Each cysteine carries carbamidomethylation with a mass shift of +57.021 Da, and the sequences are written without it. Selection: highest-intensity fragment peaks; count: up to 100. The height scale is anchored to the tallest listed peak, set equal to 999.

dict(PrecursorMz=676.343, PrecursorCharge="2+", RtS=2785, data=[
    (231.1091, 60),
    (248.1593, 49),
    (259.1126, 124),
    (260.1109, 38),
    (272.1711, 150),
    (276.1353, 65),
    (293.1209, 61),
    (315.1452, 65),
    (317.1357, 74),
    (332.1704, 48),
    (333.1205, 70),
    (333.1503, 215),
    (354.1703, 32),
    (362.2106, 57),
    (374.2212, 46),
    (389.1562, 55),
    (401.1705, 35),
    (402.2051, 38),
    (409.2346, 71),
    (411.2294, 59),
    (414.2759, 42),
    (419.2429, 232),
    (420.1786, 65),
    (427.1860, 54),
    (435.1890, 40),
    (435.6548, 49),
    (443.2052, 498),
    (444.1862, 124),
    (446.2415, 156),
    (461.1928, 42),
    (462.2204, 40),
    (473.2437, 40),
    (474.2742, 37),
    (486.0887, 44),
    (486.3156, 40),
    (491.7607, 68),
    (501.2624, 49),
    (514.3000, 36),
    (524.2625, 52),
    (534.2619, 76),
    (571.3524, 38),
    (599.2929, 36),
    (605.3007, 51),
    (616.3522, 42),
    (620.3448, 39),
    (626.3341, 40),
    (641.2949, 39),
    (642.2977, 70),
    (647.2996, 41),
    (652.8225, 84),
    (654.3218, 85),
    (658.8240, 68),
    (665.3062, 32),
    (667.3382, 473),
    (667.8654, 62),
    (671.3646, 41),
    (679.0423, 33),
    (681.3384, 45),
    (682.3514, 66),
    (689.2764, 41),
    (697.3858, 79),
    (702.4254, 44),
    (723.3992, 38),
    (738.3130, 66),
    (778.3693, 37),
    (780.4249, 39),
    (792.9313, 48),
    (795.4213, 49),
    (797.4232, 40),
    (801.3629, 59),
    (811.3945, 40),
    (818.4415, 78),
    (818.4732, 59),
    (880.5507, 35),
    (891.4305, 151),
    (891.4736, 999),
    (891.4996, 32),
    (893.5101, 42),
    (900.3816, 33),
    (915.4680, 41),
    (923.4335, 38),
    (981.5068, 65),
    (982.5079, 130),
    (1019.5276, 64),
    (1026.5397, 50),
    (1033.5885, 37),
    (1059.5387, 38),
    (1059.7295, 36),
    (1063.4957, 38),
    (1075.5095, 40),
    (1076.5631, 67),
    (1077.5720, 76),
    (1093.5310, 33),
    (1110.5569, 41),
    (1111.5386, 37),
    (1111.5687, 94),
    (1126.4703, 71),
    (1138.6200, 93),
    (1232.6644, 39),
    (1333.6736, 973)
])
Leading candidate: QFGQPIFDFPR, confident, 99%
Mods: none
Formula: C65H90N16O16
Calculated monoisotopic mass: 1350.6721 Da
Matched intensity: 43%
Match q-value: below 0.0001
Source protein: Acyl-CoA dehydrogenase (CCNA_03184, A0A0H3CAZ0)
Position in protein: 452-462
Taxon: Caulobacter vibrioides
Measured neutral mass: 1350.671 Da
Order not fixed by the main ion series: Q1-F2, P5-I6, P10-R11
Peaks accounted for:
891.4736,y(7)
443.2052,b(4)-H2O
667.3382,p-H2O++
419.2429,y(3)
333.1503,b(3)
446.2415,y(7)++
272.1711,y(2)
259.1126,b(2)-NH3
444.1862,b(4)-NH3
654.3218,b(6)-NH3
534.2619,y(4)
1077.5720,y(9) 13C
1076.5631,y(9)
276.1353,b(2)
315.1452,b(3)-H2O
1019.5276,y(8)
501.2624,y(8)-H2O++
332.1704,y(5)-H2O++
681.3384,y(5)
473.2437,int PIFD
1059.5387,y(9)-NH3
1063.4957,b(9)-NH3

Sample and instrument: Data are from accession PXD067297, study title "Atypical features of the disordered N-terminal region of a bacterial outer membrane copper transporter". Taxonomy: Caulobacter vibrioides NA1000. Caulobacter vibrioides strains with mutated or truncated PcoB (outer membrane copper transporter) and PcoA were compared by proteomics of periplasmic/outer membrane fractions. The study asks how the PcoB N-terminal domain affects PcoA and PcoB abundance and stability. Conditions of this sample: strain: NA1000; medium: PYE. Peptides were generated by digestion with trypsin. For these measurements the instrument was timsTOF Pro.